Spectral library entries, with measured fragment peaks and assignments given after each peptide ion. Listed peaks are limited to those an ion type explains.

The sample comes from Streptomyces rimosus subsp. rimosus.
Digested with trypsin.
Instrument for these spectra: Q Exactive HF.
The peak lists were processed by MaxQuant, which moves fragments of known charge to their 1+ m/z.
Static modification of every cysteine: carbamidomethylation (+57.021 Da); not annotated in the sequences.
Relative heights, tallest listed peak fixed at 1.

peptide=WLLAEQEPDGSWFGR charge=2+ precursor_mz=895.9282
157.134/0.03 "LA-CO internal"
159.092/0.19 "imm(W)"
175.120/0.09 "y1"
185.129/0.07 "LA internal"
201.088/0.04 "AE internal"
227.103/0.04 "EP internal"
232.141/0.07 "y2"
240.099/0.05 "EQ-H2O internal"
258.107/0.06 "EQ internal"
272.177/0.63 "a2"
300.172/0.56 "b2"
314.173/0.05 "LAE internal"
361.200/0.13 "y3-H2O"
379.209/0.07 "y3"
413.257/0.14 "b3"
442.228/0.04 "LAEQ internal"
484.293/0.04 "b4"
565.287/0.05 "y4"
585.342/0.05 "a5"
613.337/0.04 "b5"
709.344/0.52 "y6"
904.399/0.04 "y8-NH3"
921.424/1.00 "y8"
1032.453/0.06 "y9-H2O"
1050.467/0.28 "y9"
1160.515/0.06 "y10-H2O"
1161.500/0.13 "y10-NH3"
1178.526/0.28 "y10"
1289.556/0.08 "y11-H2O"
1307.569/0.36 "y11"
1378.608/0.50 "y12"
1491.691/0.41 "y13"
Confidence in the match: confident

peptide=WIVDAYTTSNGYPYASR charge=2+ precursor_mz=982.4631
136.076/0.25 "imm(Y)"
159.092/0.23 "imm(W)"
175.120/0.48 "y1"
213.159/0.08 "IV internal"
215.102/0.11 "VD internal"
272.176/1.00 "a2"
286.139/0.13 "VDA internal"
300.172/0.44 "b2"
496.250/0.29 "y4"
576.282/0.07 "y5-NH3"
593.307/0.59 "y5"
756.367/0.08 "y6"
813.390/0.19 "y7"
927.439/0.18 "y8"
1014.464/0.30 "y9"
1115.512/0.50 "y10"
1216.564/0.84 "y11"
1379.624/0.60 "y12"
1450.671/0.32 "y13"
1565.685/0.55 "y14"
1664.755/0.61 "y15"
Confidence in the match: confident

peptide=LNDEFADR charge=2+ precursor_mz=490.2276
84.045/0.08 "imm(E-H2O)"
86.097/1.00 "imm(L/I)"
87.056/0.03 "imm(N)"
112.088/0.06 "imm(R-NH3)"
120.081/0.12 "imm(F)"
157.109/0.03 "y1-H2O"
158.093/0.10 "y1-NH3"
175.120/0.69 "y1"
211.109/0.06 "b2-NH3"
228.135/0.07 "b2"
343.160/0.05 "b3"
361.184/0.08 "y3"
508.254/0.19 "y4"
637.294/0.11 "y5"
752.328/0.18 "y6"
849.350/0.06 "y7-NH3"
866.362/0.10 "y7"
Confidence in the match: confident